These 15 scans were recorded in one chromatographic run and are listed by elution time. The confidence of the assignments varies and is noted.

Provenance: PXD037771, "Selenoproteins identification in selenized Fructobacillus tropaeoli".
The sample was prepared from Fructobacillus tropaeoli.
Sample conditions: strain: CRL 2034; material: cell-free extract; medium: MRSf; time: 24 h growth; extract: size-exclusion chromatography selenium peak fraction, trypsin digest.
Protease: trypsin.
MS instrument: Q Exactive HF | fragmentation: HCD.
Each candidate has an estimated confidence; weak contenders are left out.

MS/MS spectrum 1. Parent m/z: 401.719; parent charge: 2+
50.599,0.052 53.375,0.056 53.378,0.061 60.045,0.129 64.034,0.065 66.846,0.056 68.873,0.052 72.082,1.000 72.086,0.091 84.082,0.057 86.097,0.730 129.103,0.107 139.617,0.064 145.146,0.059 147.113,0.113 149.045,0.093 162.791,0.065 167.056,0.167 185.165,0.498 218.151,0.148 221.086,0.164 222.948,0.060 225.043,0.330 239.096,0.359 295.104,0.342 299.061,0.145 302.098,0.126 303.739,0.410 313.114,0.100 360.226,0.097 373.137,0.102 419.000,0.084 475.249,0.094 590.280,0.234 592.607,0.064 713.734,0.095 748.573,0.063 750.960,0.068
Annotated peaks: y1 +K (147.113), y2 +A (218.151), y4 +AA (360.226), y5 +D (475.249), y6 +D (590.280), y1-H2O (129.103), a2 (185.165), int DDA (302.098), int DDAA (373.137), V immonium (72.082), K-NH3 immonium (84.082), L/I immonium (86.097)
Rank 1: VIDDAAAK
Estimated probability: 85%
Protein's organism: Fructobacillus tropaeoli

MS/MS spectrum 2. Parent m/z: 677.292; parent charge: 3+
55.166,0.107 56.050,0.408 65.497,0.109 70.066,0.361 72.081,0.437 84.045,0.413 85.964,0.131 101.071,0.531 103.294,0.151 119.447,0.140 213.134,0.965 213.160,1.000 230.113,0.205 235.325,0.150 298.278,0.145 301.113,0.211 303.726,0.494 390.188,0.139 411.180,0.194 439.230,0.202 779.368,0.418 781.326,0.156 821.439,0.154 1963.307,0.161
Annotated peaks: y3 +TYR (439.230), y6 +PNE (779.368), y6^2 (390.188), b4-NH3 (411.180), a1 (101.071), a2 (230.113), int QGD (301.113), P immonium (70.066), V immonium (72.081), E-H2O immonium (84.045)
Rank 1: QEAVM[Oxidation]TQGDQM[Oxidation]PNETYR
Estimated probability: 60%

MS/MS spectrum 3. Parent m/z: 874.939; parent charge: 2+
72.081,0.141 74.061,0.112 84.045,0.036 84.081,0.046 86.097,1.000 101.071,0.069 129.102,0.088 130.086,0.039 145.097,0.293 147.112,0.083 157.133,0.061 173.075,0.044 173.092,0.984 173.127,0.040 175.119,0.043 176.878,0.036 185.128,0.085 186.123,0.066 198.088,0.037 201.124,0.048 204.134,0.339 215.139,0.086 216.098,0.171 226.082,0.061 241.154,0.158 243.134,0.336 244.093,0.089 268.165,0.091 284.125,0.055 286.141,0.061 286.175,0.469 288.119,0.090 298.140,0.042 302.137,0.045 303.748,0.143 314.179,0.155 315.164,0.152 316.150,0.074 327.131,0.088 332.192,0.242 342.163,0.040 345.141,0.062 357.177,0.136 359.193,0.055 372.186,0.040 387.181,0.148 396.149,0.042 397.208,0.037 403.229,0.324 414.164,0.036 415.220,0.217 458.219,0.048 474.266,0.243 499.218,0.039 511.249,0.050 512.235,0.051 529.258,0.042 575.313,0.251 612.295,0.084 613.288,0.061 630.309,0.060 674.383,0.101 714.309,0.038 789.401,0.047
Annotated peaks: none made
Rank 1: unidentified

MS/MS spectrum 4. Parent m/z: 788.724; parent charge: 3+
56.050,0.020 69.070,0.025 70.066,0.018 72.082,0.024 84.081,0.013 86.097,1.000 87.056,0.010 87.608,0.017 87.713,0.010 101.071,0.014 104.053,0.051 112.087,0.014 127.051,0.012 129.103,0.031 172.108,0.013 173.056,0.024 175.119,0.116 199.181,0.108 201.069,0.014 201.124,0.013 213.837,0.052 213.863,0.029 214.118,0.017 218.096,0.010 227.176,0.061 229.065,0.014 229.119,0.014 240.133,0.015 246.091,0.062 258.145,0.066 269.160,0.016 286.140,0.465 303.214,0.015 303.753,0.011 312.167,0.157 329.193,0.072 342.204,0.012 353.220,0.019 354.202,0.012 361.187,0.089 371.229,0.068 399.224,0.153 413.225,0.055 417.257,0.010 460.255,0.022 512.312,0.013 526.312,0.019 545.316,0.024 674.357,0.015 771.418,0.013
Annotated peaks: none made
Rank 1: none found

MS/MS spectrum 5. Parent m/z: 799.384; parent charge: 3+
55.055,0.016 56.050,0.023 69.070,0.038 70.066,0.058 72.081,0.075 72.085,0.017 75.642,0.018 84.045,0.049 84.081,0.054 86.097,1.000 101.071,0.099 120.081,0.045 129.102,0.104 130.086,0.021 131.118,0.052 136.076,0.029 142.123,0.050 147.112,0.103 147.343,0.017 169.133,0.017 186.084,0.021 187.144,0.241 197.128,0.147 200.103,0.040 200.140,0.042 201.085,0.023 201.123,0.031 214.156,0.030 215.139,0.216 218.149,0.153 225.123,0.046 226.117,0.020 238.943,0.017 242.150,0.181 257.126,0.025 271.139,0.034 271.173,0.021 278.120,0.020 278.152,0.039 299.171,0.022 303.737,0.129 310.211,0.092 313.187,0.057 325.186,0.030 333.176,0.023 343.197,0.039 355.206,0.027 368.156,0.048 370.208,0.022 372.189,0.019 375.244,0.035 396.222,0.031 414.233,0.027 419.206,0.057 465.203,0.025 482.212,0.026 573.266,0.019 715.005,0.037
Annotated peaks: y1 +K (147.112), y2 +A (218.149), y3 +D (333.176), b2 +IT (215.139), y1-H2O (129.102), y1-NH3 (130.086), y2-H2O (200.140), y2-NH3 (201.123), b2-H2O (197.128), b3-H2O (310.211), a2 (187.144), int QA (200.103), int IQ-CO (214.156), int IQ (242.150), int AAGG (257.126), int QAA (271.139), int AGGL (299.171), int IQA (313.187), int TIQ-H2O (325.186), int TIQ (343.197), int TIQA (414.233), E-H2O immonium (84.045), K-NH3 immonium (84.081), L/I immonium (86.097), Q immonium (101.071)
Rank 1: ITIQAAGGLSDEEIEKM[Oxidation]M[Oxidation]NDAK
Estimated probability: 60%

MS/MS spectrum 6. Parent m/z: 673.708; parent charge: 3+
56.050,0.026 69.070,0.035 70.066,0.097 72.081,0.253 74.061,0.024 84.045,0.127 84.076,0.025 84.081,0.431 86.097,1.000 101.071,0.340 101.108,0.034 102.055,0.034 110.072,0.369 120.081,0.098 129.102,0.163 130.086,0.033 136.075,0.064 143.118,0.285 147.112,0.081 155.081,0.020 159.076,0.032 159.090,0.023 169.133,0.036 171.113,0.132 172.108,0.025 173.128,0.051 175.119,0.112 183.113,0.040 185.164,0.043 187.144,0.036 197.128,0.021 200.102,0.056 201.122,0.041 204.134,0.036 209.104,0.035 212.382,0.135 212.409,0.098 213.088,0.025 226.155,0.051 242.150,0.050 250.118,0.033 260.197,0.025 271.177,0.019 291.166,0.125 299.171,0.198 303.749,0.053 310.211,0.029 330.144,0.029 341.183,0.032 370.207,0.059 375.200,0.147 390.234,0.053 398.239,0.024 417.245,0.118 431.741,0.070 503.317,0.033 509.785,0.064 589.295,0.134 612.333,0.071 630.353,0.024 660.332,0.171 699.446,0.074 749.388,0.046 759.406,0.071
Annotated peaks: none made
Rank 1: no confident match
Several fragments fit a peptide of similar m/z: KPDLSAHLVGLQVAGDLER, charge 3, m/z 673.37; its peaks: y1 (175.119), b2 (226.155), b3 (341.183), y3 (417.245), y5 (589.295), b6 (612.333), y6 (660.332)

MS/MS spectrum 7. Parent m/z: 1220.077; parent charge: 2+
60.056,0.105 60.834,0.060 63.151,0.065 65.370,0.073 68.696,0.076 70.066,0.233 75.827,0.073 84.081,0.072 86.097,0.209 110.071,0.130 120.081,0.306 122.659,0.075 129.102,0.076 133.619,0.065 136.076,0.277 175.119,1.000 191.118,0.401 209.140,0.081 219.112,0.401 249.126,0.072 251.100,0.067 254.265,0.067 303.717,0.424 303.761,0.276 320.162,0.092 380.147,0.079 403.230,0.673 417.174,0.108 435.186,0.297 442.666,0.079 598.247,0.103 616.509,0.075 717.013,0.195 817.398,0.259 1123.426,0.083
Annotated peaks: y1 +R (175.119), y3 +LD (403.230), y7 (817.398), b2 +AF (219.112), b3 +T (320.162), b4 +D (435.186), b5 +Y (598.247), b4-H2O (417.174), a2 (191.118), int TDY (380.147), P immonium (70.066), L/I immonium (86.097), H immonium (110.071), F immonium (120.081), Y immonium (136.076)
Rank 1: AFTDYFDDIQHVGIPTTDLDR
Estimated probability: 90%
Protein's organism: Fructobacillus tropaeoli

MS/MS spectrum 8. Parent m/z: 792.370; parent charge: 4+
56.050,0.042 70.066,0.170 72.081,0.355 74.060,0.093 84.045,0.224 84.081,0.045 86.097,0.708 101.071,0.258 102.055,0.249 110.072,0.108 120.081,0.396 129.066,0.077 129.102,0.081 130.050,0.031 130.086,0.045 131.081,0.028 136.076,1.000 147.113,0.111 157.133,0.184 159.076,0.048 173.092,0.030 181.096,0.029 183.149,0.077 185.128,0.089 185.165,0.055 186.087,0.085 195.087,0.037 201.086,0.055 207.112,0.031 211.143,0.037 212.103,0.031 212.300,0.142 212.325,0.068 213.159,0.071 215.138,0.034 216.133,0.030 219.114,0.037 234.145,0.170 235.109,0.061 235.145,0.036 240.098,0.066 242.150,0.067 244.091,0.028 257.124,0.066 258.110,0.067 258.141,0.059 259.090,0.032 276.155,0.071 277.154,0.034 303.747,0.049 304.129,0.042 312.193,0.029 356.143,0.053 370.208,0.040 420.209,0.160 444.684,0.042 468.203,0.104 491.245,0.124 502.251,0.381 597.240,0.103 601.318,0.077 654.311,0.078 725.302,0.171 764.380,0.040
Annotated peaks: none made
Rank 1: no reliable match

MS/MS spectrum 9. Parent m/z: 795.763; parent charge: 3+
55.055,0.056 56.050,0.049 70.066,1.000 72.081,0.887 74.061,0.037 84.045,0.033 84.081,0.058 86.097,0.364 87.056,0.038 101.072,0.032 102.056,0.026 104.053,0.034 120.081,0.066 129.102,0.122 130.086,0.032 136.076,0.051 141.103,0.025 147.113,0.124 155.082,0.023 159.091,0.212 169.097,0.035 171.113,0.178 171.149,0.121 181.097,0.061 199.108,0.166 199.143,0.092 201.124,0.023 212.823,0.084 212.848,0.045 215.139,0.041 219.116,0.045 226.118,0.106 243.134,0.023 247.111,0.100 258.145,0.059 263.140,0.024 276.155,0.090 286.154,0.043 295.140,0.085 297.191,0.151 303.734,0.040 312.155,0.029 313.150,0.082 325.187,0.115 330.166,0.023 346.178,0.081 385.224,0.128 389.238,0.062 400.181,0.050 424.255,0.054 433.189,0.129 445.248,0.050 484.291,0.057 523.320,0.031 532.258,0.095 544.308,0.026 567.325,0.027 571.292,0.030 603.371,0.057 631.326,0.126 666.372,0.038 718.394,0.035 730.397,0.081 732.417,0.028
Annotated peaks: y1 +K (147.113), y1^2 (74.061), y2 +E (276.155), y3 +I (389.238), y5 +TL (603.371), y6 +D (718.394), b2 +VV (199.143), b3 +W (385.224), b4 +V (484.291), b5 +M[Oxidation] (631.326), b6 +V (730.397), y1-H2O (129.102), y1-NH3 (130.086), y2-H2O (258.145), b5-CH4SO (567.325), a2 (171.149), int PA-CO (141.103), int PA (169.097), int PT-CO (171.113), int PT-H2O (181.097), int PT (199.108), int TI (215.139), int VM[Oxidation]-CO (219.116), int PAG (226.118), int IE (243.134), int VM[Oxidation] (247.111), int VW (286.154), int PTN-H2O (295.140), int TID-H2O (312.155), int PTN (313.150), int VPAG (325.187), int TID (330.166), int VM[Oxidation]V (346.178), int PTNS (400.181), int WVM[Oxidation] (433.189), int VWVM[Oxidation] (532.258), P immonium (70.066), V immonium (72.081), E-H2O immonium (84.045), K-NH3 immonium (84.081), L/I immonium (86.097), N immonium (87.056), E immonium (102.056), M immonium (104.053), W immonium (159.091)
Rank 1: VVWVM[Oxidation]VPAGVPTNSTIDTLIEK
Estimated probability: 90%
Protein's organism: Fructobacillus tropaeoli

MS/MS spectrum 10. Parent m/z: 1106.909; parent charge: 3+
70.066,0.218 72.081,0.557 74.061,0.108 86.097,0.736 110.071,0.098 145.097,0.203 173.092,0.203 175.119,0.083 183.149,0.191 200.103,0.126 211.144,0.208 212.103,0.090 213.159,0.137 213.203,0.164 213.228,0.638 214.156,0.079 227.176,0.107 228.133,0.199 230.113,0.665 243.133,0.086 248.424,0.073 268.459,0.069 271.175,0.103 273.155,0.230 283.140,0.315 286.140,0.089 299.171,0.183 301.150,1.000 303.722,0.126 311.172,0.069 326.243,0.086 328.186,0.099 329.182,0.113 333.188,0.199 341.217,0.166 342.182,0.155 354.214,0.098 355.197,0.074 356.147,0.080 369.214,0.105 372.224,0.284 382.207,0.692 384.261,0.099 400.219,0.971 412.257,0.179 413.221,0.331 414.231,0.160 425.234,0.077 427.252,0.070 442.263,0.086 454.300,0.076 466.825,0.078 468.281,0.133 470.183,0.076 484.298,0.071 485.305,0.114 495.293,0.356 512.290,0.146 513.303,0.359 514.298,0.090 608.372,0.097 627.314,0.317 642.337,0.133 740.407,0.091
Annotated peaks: y1 +R (175.119), y3 +SA (333.188), b2 +TA (173.092), b3 +G (230.113), b4 +A (301.150), b5 +V (400.219), b6 +I (513.303), b3-H2O (212.103), b4-H2O (283.140), b5-H2O (382.207), b6-H2O (495.293), b7-H2O (608.372), a1 (74.061), a2 (145.097), a4 (273.155), a5 (372.224), a6 (485.305), int PI-CO (183.149), int AGA (200.103), int PI (211.144), int VI (213.159), int IL (227.176), int NL (228.133), int LE (243.133), int AVD (286.140), int AGAV (299.171), int VIL (326.243), int VDI (328.186), int GAVI (341.217), int PIM (342.182), int PEE (356.147), int PIMA (413.221), int VDIV (427.252), int PIMAV (512.290), int PIMAVD (627.314), P immonium (70.066), V immonium (72.081), L/I immonium (86.097), H immonium (110.071)
Rank 1: TAGAVILEPIMAVDIVVPEENLGDVM[Oxidation]GHVSAR
Estimated probability: 40%
Other contenders: TAGAVILEPIM[Oxidation]AVDIVVPEENLGDVMGHVSAR - 15%
The site of the modification is ambiguous.

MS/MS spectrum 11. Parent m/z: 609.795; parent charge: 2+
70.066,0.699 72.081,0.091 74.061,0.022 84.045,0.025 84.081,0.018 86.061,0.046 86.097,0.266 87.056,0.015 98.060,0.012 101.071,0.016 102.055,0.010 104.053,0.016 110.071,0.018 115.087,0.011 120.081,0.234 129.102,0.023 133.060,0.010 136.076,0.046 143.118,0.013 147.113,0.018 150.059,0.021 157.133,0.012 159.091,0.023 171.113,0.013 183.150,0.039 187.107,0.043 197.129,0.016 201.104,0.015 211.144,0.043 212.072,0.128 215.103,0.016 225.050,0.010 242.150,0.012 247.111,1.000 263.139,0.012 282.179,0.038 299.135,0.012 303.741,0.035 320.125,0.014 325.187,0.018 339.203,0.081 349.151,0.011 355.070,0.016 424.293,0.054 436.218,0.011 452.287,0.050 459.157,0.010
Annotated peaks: none made
Rank 1: no peptide assigned

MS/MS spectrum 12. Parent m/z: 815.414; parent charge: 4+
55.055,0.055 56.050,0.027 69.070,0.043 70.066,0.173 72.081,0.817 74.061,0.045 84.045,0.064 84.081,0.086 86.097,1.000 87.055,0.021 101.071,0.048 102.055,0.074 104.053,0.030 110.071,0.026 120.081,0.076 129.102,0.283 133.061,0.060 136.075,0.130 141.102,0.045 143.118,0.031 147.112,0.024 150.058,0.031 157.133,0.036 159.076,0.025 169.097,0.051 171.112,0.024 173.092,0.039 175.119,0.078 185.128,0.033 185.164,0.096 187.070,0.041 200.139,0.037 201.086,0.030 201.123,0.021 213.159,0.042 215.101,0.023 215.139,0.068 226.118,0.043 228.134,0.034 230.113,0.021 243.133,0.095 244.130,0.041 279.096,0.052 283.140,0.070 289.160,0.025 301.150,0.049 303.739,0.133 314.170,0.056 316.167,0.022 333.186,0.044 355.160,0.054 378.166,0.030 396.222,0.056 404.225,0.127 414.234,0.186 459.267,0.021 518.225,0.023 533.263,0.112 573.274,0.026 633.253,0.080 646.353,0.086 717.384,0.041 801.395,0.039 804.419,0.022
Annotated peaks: y1 +R (175.119), y3 +SA (333.186), y4 +A (404.225), y5 +E (533.263), y6 +I (646.353), y7 +A (717.384), y8 +S (804.419), y15^2 (801.395), b3 +GDK (301.150), b4 +I (414.234), b11^2 (573.274), y3-NH3 (316.167), b3-H2O (283.140), b4-H2O (396.222), int PA-CO (141.102), int AV-CO (143.118), int AI-CO (157.133), int SA (159.076), int PA (169.097), int AV (171.112), int EA-CO (173.092), int AI (185.128), int VI-CO (185.164), int GE (187.070), int EA (201.086), int VI (213.159), int DV (215.101), int IE-CO (215.139), int PAG (226.118), int AVG (228.134), int TQ (230.113), int IE (243.133), int DK (244.130), int YD (279.096), int DVV (314.170), int PAGE (355.160), int YDV (378.166), int PAGEY (518.225), int PAGEYD (633.253), P immonium (70.066), V immonium (72.081), T immonium (74.061), E-H2O immonium (84.045), K-NH3 immonium (84.081), L/I immonium (86.097), Q immonium (101.071), E immonium (102.055), Y immonium (136.075)
Rank 1: GDKIPAGEYDVVIEAVGRPETQESAIEASAR via the M+1 peak
Estimated probability: 90%

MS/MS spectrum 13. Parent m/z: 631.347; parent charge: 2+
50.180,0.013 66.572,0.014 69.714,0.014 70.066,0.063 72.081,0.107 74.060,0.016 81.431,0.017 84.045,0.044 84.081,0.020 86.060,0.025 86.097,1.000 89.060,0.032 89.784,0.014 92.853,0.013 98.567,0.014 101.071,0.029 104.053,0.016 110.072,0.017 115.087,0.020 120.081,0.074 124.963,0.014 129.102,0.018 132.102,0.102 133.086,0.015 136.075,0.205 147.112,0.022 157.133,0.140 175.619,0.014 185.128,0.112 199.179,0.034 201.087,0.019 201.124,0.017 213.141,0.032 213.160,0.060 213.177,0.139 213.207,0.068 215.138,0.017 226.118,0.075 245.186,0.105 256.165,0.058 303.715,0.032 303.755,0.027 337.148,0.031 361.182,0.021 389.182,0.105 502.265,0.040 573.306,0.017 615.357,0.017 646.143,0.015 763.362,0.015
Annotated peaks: none made
Rank 1: unassigned

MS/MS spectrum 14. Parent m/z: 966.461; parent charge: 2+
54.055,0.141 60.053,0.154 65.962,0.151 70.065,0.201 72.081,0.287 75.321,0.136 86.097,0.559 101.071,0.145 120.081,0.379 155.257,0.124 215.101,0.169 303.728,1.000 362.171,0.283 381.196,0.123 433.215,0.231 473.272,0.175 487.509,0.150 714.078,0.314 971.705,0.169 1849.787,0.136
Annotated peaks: none made
Rank 1: not identified

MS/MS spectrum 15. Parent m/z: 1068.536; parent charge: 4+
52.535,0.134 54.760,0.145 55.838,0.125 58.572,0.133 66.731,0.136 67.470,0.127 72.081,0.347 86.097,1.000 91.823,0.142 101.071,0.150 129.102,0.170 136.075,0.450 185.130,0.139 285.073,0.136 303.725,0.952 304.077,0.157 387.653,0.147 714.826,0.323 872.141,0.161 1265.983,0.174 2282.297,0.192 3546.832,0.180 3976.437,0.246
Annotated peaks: none made
Rank 1: unidentified